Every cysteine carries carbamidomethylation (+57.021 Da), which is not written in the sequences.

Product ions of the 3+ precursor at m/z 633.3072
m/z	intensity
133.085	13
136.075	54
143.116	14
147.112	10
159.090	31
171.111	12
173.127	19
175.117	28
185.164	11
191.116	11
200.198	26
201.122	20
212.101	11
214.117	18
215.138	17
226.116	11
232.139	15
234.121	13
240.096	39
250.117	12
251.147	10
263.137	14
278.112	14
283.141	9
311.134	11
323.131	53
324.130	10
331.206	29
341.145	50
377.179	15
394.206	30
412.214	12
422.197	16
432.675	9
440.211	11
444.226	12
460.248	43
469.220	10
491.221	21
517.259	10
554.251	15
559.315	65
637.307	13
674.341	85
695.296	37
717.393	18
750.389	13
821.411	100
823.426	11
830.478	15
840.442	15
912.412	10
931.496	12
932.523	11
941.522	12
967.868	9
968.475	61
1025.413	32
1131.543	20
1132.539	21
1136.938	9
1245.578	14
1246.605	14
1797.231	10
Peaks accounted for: 175.117 [y1]; 232.139 [y2]; 331.206 [y3]; 460.248 [y4]; 559.315 [y5]; 674.341 [y6]; 821.411 [y7]; 968.475 [y8]; 1131.543 [y9]; 1245.578 [y10]; 240.096 [b2]; 341.145 [b3]; 440.211 [b4]; 554.251 [b6]; 323.131 [b3-H2O]; 422.197 [b4-H2O]; 912.412 [b9-H2O]; 212.101 [a2]; 412.214 [a4]; 173.127 [int(TV-CO)]; 201.122 [int(TV)]; 214.117 [int(VN)]; 250.117 [int(NY-CO)]; 278.112 [int(NY)]; 283.141 [int(YF-CO)]; 311.134 [int(YF)]; 377.179 [int(VNY)]; 136.075 [immonium Y]; 1132.539 [y9 13C]
Best hit: (-17.03)-QQTVGGVNYFFDVEVGR
Probability correct: 0.99
Elemental formula: C86H124N22O27 | Precursor error: -0.5 ppm | Share of listed intensity explained: 62% | Cleavages seen: 14 of 16 | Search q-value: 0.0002 | Protein: Cystatin-SN (CST1, P01037) | Residues: 75-91 | Protein's organism: Homo sapiens | Observed mass: 1896.900 Da

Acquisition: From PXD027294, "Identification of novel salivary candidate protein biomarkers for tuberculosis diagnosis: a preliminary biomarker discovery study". This sample is of Homo sapiens origin. Digestion of the proteins employed trypsin. Fragmentation was carried out by HCD, with Q Exactive as the instrument.